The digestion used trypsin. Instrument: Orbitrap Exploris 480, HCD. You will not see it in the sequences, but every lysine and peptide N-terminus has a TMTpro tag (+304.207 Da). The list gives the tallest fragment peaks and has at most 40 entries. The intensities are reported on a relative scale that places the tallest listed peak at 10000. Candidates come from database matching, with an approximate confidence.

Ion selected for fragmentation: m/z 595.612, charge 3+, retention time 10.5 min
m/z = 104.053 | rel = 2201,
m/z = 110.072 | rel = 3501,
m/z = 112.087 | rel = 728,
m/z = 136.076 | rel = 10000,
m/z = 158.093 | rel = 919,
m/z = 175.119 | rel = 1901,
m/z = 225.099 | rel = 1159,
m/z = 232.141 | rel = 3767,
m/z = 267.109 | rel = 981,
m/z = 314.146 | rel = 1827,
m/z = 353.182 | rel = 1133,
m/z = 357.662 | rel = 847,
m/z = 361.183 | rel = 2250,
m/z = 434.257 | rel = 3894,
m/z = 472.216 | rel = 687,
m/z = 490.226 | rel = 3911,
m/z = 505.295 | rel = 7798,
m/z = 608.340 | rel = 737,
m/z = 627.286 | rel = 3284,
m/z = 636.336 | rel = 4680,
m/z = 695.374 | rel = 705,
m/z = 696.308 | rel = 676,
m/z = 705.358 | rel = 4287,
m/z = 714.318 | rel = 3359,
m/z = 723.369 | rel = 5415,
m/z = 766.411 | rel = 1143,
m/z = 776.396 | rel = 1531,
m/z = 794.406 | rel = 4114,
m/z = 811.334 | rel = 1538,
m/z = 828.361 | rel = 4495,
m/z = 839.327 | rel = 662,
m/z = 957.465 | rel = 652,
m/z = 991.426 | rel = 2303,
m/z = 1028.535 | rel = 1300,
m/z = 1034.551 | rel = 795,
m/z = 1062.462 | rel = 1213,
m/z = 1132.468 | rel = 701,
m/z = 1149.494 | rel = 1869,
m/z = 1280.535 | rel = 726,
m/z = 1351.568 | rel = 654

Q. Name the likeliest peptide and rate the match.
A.
* EAMSAYNSHEEGR - 99%

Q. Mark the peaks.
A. {"104.053": "immonium M", "110.072": "immonium H", "112.087": "immonium R-NH3", "136.076": "immonium Y", "158.093": "y1-NH3+", "175.119": "y1+", "225.099": "internal-SH", "232.141": "y2+", "267.109": "internal-HE", "314.146": "y5++", "357.662": "y6++", "361.183": "y3+", "434.257": "b1+", "472.216": "y4-H2O+", "490.226": "y4+", "505.295": "b2+", "608.340": "a3+", "627.286": "y5+", "636.336": "b3+", "695.374": "a4+", "696.308": "y6-H2O+", "705.358": "b4-H2O+", "714.318": "y6+", "723.369": "b4+", "766.411": "a5+", "776.396": "b5-H2O+", "794.406": "b5+", "811.334": "y7-NH3+", "828.361": "y7+", "957.465": "b6+", "991.426": "y8+", "1062.462": "y9+", "1132.468": "y10-NH3+", "1149.494": "y10+", "1280.535": "y11+", "1351.568": "y12+"}

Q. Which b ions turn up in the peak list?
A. b1, b2, b3, b4, b5 and b6.

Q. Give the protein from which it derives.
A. Glycogen debranching enzyme (Agl, F8VPN4), residues 579 to 591.

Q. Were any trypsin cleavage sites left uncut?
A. None were missed.

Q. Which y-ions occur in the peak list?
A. y1, y2, y3, y4, y5, y6, y7, y8, y9, y10, y11 and y12.